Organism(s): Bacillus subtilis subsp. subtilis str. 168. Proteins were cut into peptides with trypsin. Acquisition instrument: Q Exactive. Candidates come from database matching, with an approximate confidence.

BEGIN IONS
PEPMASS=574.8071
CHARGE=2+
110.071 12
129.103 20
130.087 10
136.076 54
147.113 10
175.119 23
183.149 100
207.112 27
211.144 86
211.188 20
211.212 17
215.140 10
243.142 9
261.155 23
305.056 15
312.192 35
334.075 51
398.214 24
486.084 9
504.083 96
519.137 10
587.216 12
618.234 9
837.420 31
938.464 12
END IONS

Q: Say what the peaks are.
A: 147.113 y1 +K, 261.155 y2 +N, 398.214 y3 +H, 837.420 y7, 938.464 y8 +T, 211.144 b2 +PL, 312.192 b3 +T, 129.103 y1-18, 130.087 y1-17, 183.149 a2, 215.140 internal LT, 110.071 Imm-H

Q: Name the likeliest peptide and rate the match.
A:
1) PLTPNDIHNK [high]

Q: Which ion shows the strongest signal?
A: The ion a2 accounts for m/z 183.149: the first 2 residues (PL), charge 1+, minus CO.

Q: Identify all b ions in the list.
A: b2 and b3.

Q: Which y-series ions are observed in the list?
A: y1, y2, y3, y7 and y8.